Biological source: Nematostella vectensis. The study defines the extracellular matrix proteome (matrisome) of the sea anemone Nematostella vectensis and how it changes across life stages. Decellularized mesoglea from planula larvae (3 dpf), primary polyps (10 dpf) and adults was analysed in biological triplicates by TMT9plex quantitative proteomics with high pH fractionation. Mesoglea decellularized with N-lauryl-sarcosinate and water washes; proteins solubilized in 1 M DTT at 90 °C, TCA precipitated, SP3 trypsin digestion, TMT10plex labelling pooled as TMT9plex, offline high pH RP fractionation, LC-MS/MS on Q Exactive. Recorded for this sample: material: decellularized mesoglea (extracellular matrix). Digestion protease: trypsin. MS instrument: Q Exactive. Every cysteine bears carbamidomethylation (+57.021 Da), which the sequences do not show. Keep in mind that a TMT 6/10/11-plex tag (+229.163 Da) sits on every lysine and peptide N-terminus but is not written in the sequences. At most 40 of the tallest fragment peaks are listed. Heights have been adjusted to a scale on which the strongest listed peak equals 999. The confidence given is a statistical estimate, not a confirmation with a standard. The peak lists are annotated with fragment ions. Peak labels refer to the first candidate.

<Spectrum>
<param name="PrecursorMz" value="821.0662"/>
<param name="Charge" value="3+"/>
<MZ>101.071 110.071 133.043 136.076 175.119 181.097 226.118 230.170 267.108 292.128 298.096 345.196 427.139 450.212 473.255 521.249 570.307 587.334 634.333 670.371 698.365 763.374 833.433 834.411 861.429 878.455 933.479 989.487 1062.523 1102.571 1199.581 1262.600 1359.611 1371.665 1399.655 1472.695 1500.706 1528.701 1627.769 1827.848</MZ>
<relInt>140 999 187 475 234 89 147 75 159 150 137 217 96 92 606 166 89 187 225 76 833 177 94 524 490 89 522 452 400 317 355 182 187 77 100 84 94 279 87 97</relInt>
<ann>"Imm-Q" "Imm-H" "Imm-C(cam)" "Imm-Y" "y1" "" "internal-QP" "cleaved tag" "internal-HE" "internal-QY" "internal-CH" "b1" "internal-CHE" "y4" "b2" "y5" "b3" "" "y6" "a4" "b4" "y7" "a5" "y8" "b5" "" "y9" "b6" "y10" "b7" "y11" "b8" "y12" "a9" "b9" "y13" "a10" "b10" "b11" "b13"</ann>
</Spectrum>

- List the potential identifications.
  DQPQYQLCHEVAEIAGSMR, 99%

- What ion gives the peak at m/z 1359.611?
  m/z 1359.611 is y12: the last 12 residues (CHEVAEIAGSMR), charge 1+.

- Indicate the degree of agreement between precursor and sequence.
  Against the calculated m/z of 821.0649, the error is +1.6 ppm.